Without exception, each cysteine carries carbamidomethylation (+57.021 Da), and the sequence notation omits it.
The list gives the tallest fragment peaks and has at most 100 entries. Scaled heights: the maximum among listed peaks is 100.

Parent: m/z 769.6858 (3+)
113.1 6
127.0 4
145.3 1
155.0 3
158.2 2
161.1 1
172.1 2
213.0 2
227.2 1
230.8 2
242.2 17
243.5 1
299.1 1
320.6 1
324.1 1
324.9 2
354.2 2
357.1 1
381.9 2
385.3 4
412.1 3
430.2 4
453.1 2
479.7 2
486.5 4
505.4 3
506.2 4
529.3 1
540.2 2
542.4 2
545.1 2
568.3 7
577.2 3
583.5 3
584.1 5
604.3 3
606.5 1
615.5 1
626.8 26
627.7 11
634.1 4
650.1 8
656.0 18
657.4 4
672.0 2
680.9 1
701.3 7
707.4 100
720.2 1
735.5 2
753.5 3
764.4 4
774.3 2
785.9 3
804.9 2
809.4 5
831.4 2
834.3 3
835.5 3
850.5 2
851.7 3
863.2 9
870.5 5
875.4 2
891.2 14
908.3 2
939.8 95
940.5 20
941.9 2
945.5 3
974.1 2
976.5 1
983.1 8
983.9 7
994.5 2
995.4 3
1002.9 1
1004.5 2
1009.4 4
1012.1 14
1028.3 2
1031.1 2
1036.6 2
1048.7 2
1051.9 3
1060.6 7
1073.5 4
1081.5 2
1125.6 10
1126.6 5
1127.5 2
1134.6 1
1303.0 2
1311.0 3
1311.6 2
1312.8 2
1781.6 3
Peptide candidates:
* GMPGSPGGPGSDGKPGPPGSQGESGR	confident
Molecular formula: C93H147N31O36S | Calculated monoisotopic mass: 2306.0346 Da | Mass error: +0.4 ppm | Explained intensity: 51% | Backbone bonds with an ion: 8 of 25 | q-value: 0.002 | Protein: Collagen alpha-1(III) chain (COL3A1, P02461) | Location: 537-562 | Neutral mass: 2306.036 Da
Matched peaks: 486.5 -> y10++; 505.4 -> y5; 584.1 -> b7; 626.8 -> y21+++; 650.1 -> y22-NH3+++ or y22-H2O+++; 656.0 -> y14++ or y22+++; 707.4 -> y24+++; 891.2 -> y20++; 939.8 -> y21++; 983.1 -> y22++; 1028.3 -> y11; 1125.6 -> y12 or y25++

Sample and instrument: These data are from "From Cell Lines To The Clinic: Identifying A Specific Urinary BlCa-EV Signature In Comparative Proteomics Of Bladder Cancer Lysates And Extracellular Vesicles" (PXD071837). Sample from Homo sapiens. enzyme=trypsin. Recorded with HCD fragmentation (instrument: Orbitrap Eclipse). Low-resolution MS/MS; allow 0.5 m/z on fragment masses.